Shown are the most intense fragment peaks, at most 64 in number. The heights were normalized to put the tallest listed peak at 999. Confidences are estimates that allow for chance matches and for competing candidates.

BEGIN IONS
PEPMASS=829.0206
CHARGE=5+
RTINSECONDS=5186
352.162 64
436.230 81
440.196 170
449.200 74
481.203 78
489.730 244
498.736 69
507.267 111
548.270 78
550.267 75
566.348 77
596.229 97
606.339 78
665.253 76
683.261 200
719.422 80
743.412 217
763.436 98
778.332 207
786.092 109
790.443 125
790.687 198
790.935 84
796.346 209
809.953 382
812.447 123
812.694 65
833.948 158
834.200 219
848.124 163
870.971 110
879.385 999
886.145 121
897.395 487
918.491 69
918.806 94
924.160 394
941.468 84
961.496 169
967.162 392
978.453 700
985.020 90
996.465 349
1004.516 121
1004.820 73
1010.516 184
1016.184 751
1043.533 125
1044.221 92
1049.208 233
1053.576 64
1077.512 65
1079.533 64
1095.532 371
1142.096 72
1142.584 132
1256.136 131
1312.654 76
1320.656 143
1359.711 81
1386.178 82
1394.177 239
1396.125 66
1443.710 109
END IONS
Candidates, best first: {"DVHEDSLTVVFENNWQPERQVPFNEVRLPPPPDIK": "near certain"}
Calculated monoisotopic mass: 4140.0705 Da
Matched intensity: 66%
Bonds covered: 17 of 34
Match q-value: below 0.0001
Protein match: RNA-binding protein FXR1 (Fxr1, Q61584)
Protein positions: 22-56
Labelled peaks:
- 352.162: b3
- 440.196: b8-H2O 2+
- 449.200: b8 2+
- 481.203: b4
- 489.730: b9-H2O 2+
- 498.736: b9 2+
- 548.270: b10 2+
- 566.348: y10 2+
- 596.229: b5
- 665.253: b6-H2O
- 683.261: b6
- 743.412: y19 3+
- 763.436: y7
- 778.332: b7-H2O
- 786.092: y20 3+
- 796.346: b7
- 809.953: y14 2+
- 848.124: y21 3+
- 879.385: b8-H2O
- 886.145: y22 3+
- 897.395: b8
- 924.160: y23 3+
- 967.162: y24 3+
- 978.453: b9-H2O
- 996.465: b9
- 1016.184: y25 3+
- 1049.208: y26 3+
- 1077.512: b10-H2O
- 1095.532: b10

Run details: In terms of species, the sample is from Mus musculus. Experimental condition: strain: NRAS-mutated mouse melanoma cells; material: cultured melanoma cells; medium: HAM F-12 with 10% fetal bovine serum; extract: anti-ARAF immunoprecipitation, on-bead tryptic digest. Digest: trypsin. Tandem mass spectra were obtained on Q Exactive HF-X by means of HCD fragmentation.